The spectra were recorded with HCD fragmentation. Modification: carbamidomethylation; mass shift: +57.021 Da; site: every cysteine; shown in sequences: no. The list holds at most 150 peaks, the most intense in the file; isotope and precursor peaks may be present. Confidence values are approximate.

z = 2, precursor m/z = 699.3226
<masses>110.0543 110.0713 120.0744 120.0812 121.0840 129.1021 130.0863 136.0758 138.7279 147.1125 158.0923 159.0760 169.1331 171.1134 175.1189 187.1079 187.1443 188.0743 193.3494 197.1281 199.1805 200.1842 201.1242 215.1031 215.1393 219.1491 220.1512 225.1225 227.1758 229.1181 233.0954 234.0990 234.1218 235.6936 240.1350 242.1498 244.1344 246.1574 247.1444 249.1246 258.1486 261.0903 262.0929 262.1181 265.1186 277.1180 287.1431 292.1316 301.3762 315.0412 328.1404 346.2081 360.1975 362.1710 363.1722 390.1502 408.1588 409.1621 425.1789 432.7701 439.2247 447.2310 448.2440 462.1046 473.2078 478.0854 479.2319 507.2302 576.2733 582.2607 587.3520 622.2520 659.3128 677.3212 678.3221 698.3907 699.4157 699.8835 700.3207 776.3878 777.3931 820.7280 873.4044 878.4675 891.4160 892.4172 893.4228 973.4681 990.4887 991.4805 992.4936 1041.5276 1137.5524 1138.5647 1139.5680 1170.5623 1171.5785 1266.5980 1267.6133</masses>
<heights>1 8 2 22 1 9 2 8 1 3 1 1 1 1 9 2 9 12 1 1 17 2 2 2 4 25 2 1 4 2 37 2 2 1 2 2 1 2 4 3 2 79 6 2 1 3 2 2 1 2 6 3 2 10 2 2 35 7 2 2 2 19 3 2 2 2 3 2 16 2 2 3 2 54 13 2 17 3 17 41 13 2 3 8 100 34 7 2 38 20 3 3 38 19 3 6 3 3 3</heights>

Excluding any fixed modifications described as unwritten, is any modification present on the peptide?
No, nothing to report.

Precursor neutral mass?
Applying (m/z − 1.00728) × 2 yields 1396.631 Da.

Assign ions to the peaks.
175.1189 -> y(1) +R; 246.1574 -> y(2) +A; 360.1975 -> y(3) +N; 447.2310 -> y(4) +S; 576.2733 -> y(5) +E; 677.3212 -> y(6) +T; 776.3878 -> y(7) +V; 891.4160 -> y(8) +D; 990.4887 -> y(9) +V; 1137.5524 -> y(10) +F; 1266.5980 -> y(11) +E; 261.0903 -> b(2) +ME; 408.1588 -> b(3) +F; 507.2302 -> b(4) +V; 622.2520 -> b(5) +D; 158.0923 -> y(1)-NH3; 659.3128 -> y(6)-H2O; 873.4044 -> y(8)-H2O; 390.1502 -> b(3)-H2O; 233.0954 -> a(2); 479.2319 -> a(4); 187.1079 -> internal-VD-CO; 201.1242 -> internal-VT; 215.1031 -> internal-VD; 219.1491 -> internal-FV-CO; 247.1444 -> internal-FV; 249.1246 -> internal-EF-CO; 277.1180 -> internal-EF; 362.1710 -> internal-FVD; 120.0812 -> Imm-F; 121.0840 -> Imm-F isotope; 220.1512 -> internal-FV-CO isotope; 234.0990 -> a(2) isotope; 262.0929 -> b(2) isotope; 363.1722 -> internal-FVD isotope; 409.1621 -> b(3) isotope; 678.3221 -> y(6) isotope; 777.3931 -> y(7) isotope; 892.4172 -> y(8) isotope; 893.4228 -> y(8) 2nd isotope; 1138.5647 -> y(10) isotope; 1139.5680 -> y(10) 2nd isotope

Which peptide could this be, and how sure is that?
MEFVDVTESNAR (confidence 99%)

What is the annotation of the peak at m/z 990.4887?
m/z 990.4887 = y(9); the last 9 residues (VDVTESNAR), charge 1+.

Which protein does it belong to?
Glutamine amidotransferase-like class 1 domain-containing protein 1 (GATD1, Q8NB37), residues 51 to 62.

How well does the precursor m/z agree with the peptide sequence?
The error is +1.0 ppm relative to the theoretical m/z of 699.3219.